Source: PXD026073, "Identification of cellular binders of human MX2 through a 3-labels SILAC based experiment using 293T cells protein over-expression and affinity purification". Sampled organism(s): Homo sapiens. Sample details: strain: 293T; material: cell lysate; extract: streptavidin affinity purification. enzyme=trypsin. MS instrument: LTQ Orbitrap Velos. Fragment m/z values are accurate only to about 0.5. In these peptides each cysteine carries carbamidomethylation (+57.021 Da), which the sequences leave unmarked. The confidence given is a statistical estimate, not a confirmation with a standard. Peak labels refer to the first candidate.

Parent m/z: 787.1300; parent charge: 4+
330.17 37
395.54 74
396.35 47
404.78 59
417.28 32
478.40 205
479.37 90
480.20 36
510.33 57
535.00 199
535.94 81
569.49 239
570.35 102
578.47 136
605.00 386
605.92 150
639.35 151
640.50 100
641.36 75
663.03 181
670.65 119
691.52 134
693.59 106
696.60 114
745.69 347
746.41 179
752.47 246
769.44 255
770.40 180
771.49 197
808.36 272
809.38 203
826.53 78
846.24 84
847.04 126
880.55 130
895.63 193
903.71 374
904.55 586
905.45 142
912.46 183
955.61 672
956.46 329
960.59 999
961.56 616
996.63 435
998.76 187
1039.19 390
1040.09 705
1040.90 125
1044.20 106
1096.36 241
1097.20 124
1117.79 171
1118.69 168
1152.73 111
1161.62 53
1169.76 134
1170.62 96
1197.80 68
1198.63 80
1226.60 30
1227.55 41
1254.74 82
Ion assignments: 960.59 y15++ | 955.61 b8 | 1039.19 y17++ | 903.71 y14++ | 745.69 b19+++ | 956.46 b8 isotope | 808.36 b7 | 752.47 y6 | 1096.36 y18++ | 478.40 b8++ | 535.00 b9++ | 912.46 y7 | 663.03 y10++ | 1117.79 b19++ | 639.35 y5 | 578.47 b10++ | 691.52 y11++ | 1169.76 y19++ | 670.65 b12++ | 696.60 b18+++ | 1044.20 b18++ | 693.59 y17+++ | 1198.63 a11 | 1197.80 b20++ | 404.78 b7++ | 510.33 y4 | 1226.60 b11
Possible sequences:
- HNQVESIFLSAIDM[+15.9949]YGHQFCIENLQK[+8.0142]	0.99
Modified residues: oxidation on M14 and a heavy SILAC label on K26 | Chemical formula: C132[13C]6H209N35[15N]2O43S2 | Precursor error: +0.7 ppm | Backbone bonds with an ion: 13 of 25 | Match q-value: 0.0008